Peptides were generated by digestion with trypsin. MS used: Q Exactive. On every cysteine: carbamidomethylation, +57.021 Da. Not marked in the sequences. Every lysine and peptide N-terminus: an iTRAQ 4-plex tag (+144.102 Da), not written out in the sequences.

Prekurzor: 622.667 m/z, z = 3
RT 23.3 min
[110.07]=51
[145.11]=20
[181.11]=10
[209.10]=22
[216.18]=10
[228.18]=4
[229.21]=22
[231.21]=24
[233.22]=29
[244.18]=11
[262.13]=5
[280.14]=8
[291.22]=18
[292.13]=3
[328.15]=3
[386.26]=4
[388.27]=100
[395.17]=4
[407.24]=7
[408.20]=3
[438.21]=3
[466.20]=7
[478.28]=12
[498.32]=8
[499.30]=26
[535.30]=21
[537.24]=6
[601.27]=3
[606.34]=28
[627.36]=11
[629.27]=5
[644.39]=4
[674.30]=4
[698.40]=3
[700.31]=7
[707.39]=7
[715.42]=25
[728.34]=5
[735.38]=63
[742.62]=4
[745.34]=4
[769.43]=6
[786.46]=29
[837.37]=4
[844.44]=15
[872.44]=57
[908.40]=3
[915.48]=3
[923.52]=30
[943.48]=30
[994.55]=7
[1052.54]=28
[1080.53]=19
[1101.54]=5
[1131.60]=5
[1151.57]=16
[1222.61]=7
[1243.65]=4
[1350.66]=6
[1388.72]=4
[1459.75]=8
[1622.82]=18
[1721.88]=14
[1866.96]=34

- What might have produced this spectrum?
  VYAGAEHAHAAQQPK
Confidence: almost certain
Close rivals: -

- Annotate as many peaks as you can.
  y(1): 291.22
y(2): 388.27
y(4): 644.39
y(5): 715.42
y(6): 786.46
y(7): 923.52
y(8): 994.55
y(12): 1388.72
y(13): 1459.75
y(14): 1622.82
b(1): 244.18
b(2): 407.24
b(3): 478.28
b(4): 535.30
b(5): 606.34
b(6): 735.38
b(7): 872.44
b(8): 943.48
b(9): 1080.53
b(10): 1151.57
b(11): 1222.61
b(12): 1350.66
y(3)-H2O: 498.32
y(3)-NH3: 499.30
y(4)-NH3: 627.36
y(5)-NH3: 698.40
y(6)-NH3: 769.43
a(1): 216.18
a(6): 707.39
a(7): 844.44
a(8): 915.48
a(9): 1052.54
int(HA-CO): 181.11
int(HA): 209.10
int(AHA): 280.14
int(YAG): 292.13
int(GAEH): 395.17
int(HAAQ): 408.20
imm H: 110.07
intact tag: 145.11